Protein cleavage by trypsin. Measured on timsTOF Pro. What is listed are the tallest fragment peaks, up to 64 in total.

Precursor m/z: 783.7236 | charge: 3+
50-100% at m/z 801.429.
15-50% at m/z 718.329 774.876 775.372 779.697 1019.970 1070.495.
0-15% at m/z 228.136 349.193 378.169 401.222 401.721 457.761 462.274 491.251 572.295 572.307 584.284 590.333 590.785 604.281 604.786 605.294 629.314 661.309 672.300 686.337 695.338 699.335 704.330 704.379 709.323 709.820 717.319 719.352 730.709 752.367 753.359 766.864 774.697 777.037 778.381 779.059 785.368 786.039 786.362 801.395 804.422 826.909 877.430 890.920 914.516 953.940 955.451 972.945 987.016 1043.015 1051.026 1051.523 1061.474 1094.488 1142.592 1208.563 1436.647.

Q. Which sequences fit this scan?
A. TFELKEEC[+57.0215]GINNLPNQIMAK (0.99)

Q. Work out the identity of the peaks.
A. internal IN 228.136; y3 349.193; b3 378.169; y7²⁺ 401.222; y7²⁺ iso1 401.721; y8²⁺ 457.761; y4 462.274; b4 491.251; internal PNQIM 584.284; y5 590.333; b10²⁺ 604.281; b10²⁺ iso1 604.786; b11²⁺ 661.309; y6 704.379; b12-H2O²⁺ 709.323; b12-NH3²⁺ 709.820; b12²⁺ 718.329; b13²⁺ 774.876; b13²⁺ iso1 775.372; y14²⁺ 801.395; y7 801.429; b7 877.430; y8 914.516; y18²⁺ 1051.026; b9 1094.488; y10 1142.592

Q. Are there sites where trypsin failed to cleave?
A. The enzyme failed to cut after K5, giving a count of 1.

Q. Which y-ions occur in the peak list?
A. y3, y4, y5, y6, y7, y8, y10, y14 and y18.